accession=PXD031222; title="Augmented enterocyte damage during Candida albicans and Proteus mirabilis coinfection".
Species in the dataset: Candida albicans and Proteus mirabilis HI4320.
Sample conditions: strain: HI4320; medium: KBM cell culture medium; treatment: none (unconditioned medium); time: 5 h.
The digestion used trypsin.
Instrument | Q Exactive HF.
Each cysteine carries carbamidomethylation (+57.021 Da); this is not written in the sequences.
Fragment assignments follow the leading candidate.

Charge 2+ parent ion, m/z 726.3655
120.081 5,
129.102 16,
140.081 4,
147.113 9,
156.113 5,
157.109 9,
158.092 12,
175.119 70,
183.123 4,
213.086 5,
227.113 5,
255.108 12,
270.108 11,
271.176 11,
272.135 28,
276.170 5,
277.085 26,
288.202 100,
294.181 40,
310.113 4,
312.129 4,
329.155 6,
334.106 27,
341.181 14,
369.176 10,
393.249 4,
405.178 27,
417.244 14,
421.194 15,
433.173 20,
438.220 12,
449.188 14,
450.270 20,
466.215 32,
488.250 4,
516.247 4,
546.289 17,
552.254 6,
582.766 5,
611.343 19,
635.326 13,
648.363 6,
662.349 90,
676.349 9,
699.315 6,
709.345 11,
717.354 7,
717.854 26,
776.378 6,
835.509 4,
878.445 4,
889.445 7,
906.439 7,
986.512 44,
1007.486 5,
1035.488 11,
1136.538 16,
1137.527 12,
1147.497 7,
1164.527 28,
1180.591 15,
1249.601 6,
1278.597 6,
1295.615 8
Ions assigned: 175.119 = y1 +R, 288.202 = y2 +I, 417.244 = y3 +E, 546.289 = y4 +E, 776.378 = y6 +TE, 986.512 = y8 +PL, 1180.591 = y10 +GH, 1295.615 = y11 +D, 272.135 = b2 +RD, 329.155 = b3 +G, 466.215 = b4 +H, 676.349 = b6 +PL, 906.439 = b8 +TE, 1035.488 = b9 +E, 1164.527 = b10 +E, 582.766 = b10^2, 157.109 = y1-H2O, 158.092 = y1-NH3, 271.176 = y2-NH3, 1278.597 = y11-NH3, 255.108 = b2-NH3, 312.129 = b3-NH3, 449.188 = b4-NH3, 1147.497 = b10-NH3, 438.220 = a4, 878.445 = a8, 1007.486 = a9, 717.354 = precursor-H2O^2, 717.854 = precursor-NH3^2, 310.113 = int(DGH), 699.315 = int(PLTEEE)
Match: RDGHPLTEEEIR
P(correct): 0.99
PTMs: none
Chemical formula: C60H98N20O22
Calculated mass: 1450.7165 Da
Bond coverage: 9 of 11
Protein match: Thymidine phosphorylase (deoA, B4EWA3)
Protein positions: 12-23
Protein's organism: Proteus mirabilis
Neutral mass: 1450.716 Da